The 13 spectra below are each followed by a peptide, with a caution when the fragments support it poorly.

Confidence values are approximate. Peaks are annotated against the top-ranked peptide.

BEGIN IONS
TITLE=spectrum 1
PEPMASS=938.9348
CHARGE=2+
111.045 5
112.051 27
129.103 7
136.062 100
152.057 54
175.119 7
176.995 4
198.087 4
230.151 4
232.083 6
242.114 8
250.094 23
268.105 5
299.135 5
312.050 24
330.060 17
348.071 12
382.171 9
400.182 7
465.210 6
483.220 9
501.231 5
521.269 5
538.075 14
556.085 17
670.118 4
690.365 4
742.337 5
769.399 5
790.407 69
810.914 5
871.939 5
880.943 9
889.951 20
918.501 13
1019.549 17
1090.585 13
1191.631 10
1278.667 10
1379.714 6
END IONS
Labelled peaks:
790.41  y8
889.95  p-H3PO4++
1019.55  y10
918.50  y9
1090.59  y11
1278.67  y13
1191.63  y12
242.11  b3-H3PO4
400.18  b5-H3PO4
175.12  y1
1379.71  y14
299.14  b4-H3PO4
810.91  y17-H3PO4++
769.40  y16++
521.27  y5
501.23  b6-H3PO4
690.37  y14++
Proposed peptide: SAT[Phospho]GTTSTATKPTASSATR - 0.75 or S[Phospho]ATGTTSTATKPTASSATR - 0.10 or SATGT[Phospho]TSTATKPTASSATR - 0.10

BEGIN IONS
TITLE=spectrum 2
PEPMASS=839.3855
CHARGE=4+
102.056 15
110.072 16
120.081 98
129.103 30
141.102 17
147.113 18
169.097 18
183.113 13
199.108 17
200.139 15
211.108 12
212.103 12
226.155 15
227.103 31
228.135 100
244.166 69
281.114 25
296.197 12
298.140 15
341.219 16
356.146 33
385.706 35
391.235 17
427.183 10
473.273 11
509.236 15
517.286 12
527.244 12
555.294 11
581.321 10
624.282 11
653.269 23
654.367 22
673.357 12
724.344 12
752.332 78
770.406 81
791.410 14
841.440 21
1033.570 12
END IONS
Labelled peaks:
228.14  y5-H2O++
770.41  y8
752.33  b6
244.17  y2
385.71  y8++
356.15  internal PEE
227.10  internal PE
129.10  y1-H2O
653.27  b5
841.44  y9
169.10  internal PA
147.11  y1
199.11  internal TP
141.10  internal PA-CO
110.07  Imm-H
298.14  internal PAE
226.16  y2-H2O
102.06  Imm-E
673.36  y7
724.34  a6
527.24  internal PAEAGT
555.29  b5-H3PO4
473.27  y5
427.18  internal PEEA
Proposed peptide: RSS[Phospho]LEVPEEAGSAISHPADGNSNGAAPAEAGTPK - 0.30 or RS[Phospho]SLEVPEEAGSAISHPADGNSNGAAPAEAGTPK - 0.25

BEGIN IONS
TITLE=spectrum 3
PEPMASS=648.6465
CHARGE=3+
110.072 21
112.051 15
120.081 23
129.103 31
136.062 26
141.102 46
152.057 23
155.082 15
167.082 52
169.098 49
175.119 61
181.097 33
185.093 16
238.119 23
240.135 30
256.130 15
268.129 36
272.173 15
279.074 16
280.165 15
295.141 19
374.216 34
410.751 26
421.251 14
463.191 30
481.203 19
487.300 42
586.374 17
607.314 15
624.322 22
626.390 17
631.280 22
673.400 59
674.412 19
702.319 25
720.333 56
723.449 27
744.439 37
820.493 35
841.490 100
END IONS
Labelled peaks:
841.49  y8
175.12  y1
673.40  y6
720.33  b9-H3PO4
487.30  y4
744.44  y7
374.22  y3
240.14  internal APA
481.20  b6-H3PO4
586.37  y5
256.13  a3
421.25  y8++
Proposed peptide: EGPGS[Phospho]APAAPSTPASVIAQR - 0.40 or EGPGSAPAAPS[Phospho]TPASVIAQR - 0.30 or EGPGSAPAAPST[Phospho]PASVIAQR - 0.20

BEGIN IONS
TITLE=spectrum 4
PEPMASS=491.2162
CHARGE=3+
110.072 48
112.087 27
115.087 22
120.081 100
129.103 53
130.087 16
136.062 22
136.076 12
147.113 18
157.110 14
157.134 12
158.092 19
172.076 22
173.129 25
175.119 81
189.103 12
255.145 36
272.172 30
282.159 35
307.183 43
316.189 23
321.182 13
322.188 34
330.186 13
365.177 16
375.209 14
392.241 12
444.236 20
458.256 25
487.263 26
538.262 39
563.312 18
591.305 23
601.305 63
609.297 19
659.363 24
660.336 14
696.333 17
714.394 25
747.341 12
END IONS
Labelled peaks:
120.08  Imm-F
175.12  y1
538.26  y4
322.19  y2
112.09  Imm-R-NH3
591.31  b5-H3PO4
444.24  b4-H3PO4
158.09  y1-NH3
609.30  y5
696.33  y6
157.11  y1-H2O
375.21  b3
Proposed peptide: RAFS[Phospho]FSSASEFR - 0.85 or RAFSFS[Phospho]SASEFR - 0.15

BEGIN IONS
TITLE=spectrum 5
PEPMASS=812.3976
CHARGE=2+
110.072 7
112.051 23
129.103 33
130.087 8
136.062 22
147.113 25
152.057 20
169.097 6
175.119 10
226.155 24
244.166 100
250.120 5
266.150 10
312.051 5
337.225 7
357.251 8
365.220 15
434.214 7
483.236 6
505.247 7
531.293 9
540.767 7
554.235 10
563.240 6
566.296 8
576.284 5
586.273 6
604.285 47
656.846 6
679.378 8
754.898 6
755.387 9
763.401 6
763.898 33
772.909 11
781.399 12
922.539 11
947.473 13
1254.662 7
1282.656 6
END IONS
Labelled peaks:
244.17  y2
604.29  b5-H3PO4
129.10  y1-H2O
147.11  y1
226.16  y2-H2O
922.54  y9
554.24  b9-H2O++
755.39  y13++
357.25  y3
130.09  y1-NH3
566.30  internal PPQTAA
434.21  b3
563.24  b9++
1282.66  b12-H3PO4
250.12  a2
Proposed peptide: NYRTS[Phospho]PPQTAALPK - 0.85 or NYRT[Phospho]SPPQTAALPK - 0.15

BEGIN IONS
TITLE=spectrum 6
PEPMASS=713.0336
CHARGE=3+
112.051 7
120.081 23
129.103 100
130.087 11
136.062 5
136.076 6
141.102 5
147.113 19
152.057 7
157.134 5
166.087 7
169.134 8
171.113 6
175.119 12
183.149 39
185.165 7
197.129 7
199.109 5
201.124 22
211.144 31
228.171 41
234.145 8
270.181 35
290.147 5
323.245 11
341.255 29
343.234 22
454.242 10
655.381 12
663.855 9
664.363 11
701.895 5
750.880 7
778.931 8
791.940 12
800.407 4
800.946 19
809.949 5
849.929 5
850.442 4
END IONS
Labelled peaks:
129.10  y1-H2O
228.17  b2
270.18  b5++
211.14  b2-NH3
341.26  b3
343.23  y3
147.11  y1
323.25  b3-H2O
130.09  y1-NH3
750.88  y15-H3PO4++
849.93  y17-H3PO4++
Proposed peptide: VKIPTGPAATS[Phospho]RPVS[Phospho]TAPVK - 0.25 or VKIPTGPAATSRPVS[Phospho]T[Phospho]APVK - 0.15 or VKIPTGPAATS[Phospho]RPVST[Phospho]APVK - 0.15 or VKIPTGPAAT[Phospho]SRPVS[Phospho]TAPVK - 0.10

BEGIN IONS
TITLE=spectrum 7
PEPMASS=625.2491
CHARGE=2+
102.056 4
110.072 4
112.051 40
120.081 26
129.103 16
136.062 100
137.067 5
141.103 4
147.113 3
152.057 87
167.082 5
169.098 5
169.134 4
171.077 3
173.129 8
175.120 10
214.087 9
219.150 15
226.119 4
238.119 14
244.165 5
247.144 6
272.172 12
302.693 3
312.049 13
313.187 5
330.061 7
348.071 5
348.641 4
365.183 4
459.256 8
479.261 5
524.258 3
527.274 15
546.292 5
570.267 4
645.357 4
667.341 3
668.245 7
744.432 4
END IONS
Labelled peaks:
120.08  Imm-F
129.10  y1-H2O
219.15  a2
668.25  y5
247.14  b2
313.19  y3-H3PO4
244.17  y2
570.27  y5-H3PO4
147.11  y1
Proposed peptide: VFM[Oxidation]STPC[Carbamidomethyl]S[Phospho]PK - 0.85

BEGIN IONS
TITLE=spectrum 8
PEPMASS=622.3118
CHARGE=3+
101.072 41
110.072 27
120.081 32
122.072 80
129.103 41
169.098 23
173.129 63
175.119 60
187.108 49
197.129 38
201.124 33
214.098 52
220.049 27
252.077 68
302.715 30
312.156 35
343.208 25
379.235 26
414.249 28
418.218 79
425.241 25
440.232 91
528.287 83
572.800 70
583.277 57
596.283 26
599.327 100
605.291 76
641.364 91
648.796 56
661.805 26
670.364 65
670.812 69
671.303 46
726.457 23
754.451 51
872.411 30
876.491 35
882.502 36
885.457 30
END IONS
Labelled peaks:
599.33  y6-H3PO4
641.36  b5
528.29  b4
670.36  y7-H3PO4
175.12  y1
754.45  b6
101.07  Imm-Q
882.50  b7
885.46  y9-H3PO4
414.25  y4-H3PO4
343.21  y3-H3PO4
726.46  a6
Proposed peptide: ERELLLQNTAANAVS[Phospho]R - 0.99

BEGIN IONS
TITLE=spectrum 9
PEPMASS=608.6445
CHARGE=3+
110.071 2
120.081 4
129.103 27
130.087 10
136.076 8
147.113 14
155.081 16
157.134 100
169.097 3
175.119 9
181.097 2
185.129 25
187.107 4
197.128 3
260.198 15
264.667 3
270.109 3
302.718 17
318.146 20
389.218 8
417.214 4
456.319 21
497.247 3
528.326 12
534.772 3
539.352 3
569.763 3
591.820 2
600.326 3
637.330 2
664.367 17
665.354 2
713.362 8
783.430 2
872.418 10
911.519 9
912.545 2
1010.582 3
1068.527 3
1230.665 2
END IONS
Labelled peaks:
157.13  a2
129.10  y1-H2O
185.13  b2
456.32  y4
318.15  internal PGY
664.37  y12-H3PO4++
155.08  internal PG
260.20  y2
147.11  y1
130.09  y1-NH3
911.52  y8-H3PO4
713.36  y12++
136.08  Imm-Y
417.21  internal PGYV
197.13  internal PV
539.35  y5-H3PO4
1010.58  y9-H3PO4
270.11  internal DPG
783.43  y7-H3PO4
637.33  y5
1230.67  y11-H3PO4
Proposed peptide: AIVDPGYVKEDT[Phospho]PVLK - 0.99

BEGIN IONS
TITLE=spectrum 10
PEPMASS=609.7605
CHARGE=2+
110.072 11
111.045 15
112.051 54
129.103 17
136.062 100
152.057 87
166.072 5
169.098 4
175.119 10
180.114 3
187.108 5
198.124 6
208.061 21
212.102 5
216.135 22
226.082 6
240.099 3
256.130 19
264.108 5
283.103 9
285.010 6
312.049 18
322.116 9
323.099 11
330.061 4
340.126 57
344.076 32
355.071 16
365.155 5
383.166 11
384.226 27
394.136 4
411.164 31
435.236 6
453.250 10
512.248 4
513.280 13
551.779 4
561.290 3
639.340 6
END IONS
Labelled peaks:
340.13  b4
411.16  b5
384.23  y4-H3PO4
256.13  y3-H3PO4
383.17  a5
323.10  b4-NH3
322.12  b4-H2O
283.10  b3
639.34  y7-H3PO4
226.08  b2
187.11  y2
169.10  y2-H2O
394.14  b5-NH3
Proposed peptide: [Gln->pyro-Glu]-QNGGAAPASKS[Phospho]PA - 0.95

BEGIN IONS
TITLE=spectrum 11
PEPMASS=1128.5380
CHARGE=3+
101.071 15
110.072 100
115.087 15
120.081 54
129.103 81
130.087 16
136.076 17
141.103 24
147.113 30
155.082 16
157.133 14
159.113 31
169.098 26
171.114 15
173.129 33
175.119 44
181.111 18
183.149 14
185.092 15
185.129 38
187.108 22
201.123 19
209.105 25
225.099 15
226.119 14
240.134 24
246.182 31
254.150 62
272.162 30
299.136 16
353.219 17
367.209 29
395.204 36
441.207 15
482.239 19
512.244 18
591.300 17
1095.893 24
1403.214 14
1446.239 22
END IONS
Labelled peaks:
110.07  Imm-H
129.10  y1-H2O
254.15  internal AVT-H2O
395.20  b4
159.11  a2
246.18  y2
147.11  y1
272.16  internal AVT
367.21  a4
169.10  b2-H2O
240.13  b3-H2O
1095.89  p-H3PO4+++
187.11  b2
1446.24  y27-H3PO4++
482.24  b5
181.11  y3++
591.30  y5
130.09  y1-NH3
101.07  Imm-Q
Proposed peptide: SVAHSQTEAGSLIAERPRPES[Phospho]NPQAVTEDVK - 0.25 or SVAHSQTEAGS[Phospho]LIAERPRPESNPQAVTEDVK - 0.15 or SVAHSQT[Phospho]EAGSLIAERPRPESNPQAVTEDVK - 0.15

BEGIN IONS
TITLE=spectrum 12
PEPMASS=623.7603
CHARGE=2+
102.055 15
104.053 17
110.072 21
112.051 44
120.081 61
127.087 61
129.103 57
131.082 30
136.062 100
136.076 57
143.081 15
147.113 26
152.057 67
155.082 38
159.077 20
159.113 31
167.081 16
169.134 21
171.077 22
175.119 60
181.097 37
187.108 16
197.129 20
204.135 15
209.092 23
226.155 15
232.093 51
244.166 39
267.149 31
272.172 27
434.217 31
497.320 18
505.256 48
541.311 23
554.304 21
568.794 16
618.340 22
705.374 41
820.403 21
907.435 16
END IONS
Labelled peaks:
175.12  y1
505.26  y5
705.37  y7
434.22  y4
131.08  a2
618.34  y6
820.40  y8
159.08  b2
104.05  Imm-M
907.44  y9
Proposed peptide: SAT[Phospho]SDSLAGMAR - 0.85 or S[Phospho]ATSDSLAGMAR - 0.10

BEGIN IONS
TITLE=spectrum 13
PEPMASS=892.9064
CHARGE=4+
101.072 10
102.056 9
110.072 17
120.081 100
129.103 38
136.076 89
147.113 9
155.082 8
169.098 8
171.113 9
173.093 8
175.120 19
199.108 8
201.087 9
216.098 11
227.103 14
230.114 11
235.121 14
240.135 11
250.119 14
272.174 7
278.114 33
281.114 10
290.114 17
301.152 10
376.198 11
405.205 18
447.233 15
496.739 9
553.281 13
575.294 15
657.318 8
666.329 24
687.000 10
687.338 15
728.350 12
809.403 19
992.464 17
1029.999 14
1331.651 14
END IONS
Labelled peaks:
136.08  Imm-Y
278.11  internal YN
666.33  y14-H3PO4++
175.12  y1
809.40  y8
405.21  y8++
992.46  y11-H3PO4
110.07  Imm-H
290.11  b3-H2O
447.23  y5
575.29  y6
1030.00  y21-H3PO4++
1331.65  y14-H3PO4
227.10  internal PE
250.12  internal YN-CO
235.12  internal PH
553.28  y12-H3PO4++
230.11  internal TQ
216.10  internal NT
376.20  y4
301.15  internal TQA
101.07  Imm-Q
496.74  y11-H3PO4++
102.06  Imm-E
171.11  internal AV
199.11  internal PE-CO
169.10  internal AP
657.32  internal PHDHGL
Proposed peptide: GSYNYNTQAVNSLPHDHGLAPEIGGS[Phospho]PHQAGSGR - 0.90

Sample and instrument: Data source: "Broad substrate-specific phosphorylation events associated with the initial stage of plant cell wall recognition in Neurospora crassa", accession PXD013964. Sample species: Neurospora crassa. The digest was prepared with trypsin. Data acquired on Q Exactive.